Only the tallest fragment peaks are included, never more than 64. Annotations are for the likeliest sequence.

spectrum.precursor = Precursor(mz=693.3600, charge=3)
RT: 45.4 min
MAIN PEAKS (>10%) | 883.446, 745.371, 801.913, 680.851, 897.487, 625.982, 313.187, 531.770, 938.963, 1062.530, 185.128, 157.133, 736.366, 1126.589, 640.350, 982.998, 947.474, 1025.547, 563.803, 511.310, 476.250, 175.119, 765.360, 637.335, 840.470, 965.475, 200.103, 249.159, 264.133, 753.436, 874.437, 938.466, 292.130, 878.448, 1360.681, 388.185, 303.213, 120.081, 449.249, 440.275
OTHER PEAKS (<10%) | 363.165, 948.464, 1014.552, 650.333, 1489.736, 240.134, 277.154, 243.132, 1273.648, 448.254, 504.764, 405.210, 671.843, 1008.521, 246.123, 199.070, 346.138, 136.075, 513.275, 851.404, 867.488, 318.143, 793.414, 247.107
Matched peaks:
175.12 → y1 +R
303.21 → y2 +K
440.28 → y3 +H
511.31 → y4 +A
640.35 → y5 +E
753.44 → y6 +I
840.47 → y7 +S
897.49 → y8 +G
449.25 → y8²⁺
1025.55 → y9 +Q
513.28 → y9²⁺
1126.59 → y10 +T
563.80 → y10²⁺
637.34 → y11²⁺ +F
680.85 → y12²⁺ +S
1489.74 → y13 +E
745.37 → y13²⁺
801.91 → y14²⁺ +I
883.45 → y15²⁺ +Y
947.47 → y16²⁺ +Q
983.00 → y17²⁺ +A
185.13 → b2 +LA
313.19 → b3 +Q
476.25 → b4 +Y
1008.52 → y9-NH3
504.76 → y9-NH3²⁺
671.84 → y12-H2O²⁺
736.37 → y13-H2O²⁺
874.44 → y15-H2O²⁺
938.47 → y16-H2O²⁺
938.96 → y16-NH3²⁺
157.13 → a2
448.25 → a4
200.10 → int(AQ)
243.13 → int(IE)
249.16 → int(YI-CO)
264.13 → int(QY-CO)
277.15 → int(YI)
292.13 → int(QY)
363.17 → int(AQY)
405.21 → int(QYI)
120.08 → immonium F
136.08 → immonium Y
Interpretation: LAQYIESFTQGSIEAHKR - confident
PTMs: none | Elemental formula: C92H144N26O29 | Cleavages seen: 17 of 17 | Organism: Homo sapiens | Order not shown by the fragments: none

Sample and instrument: The origin of the sample is Homo sapiens. Dissociation method: HCD.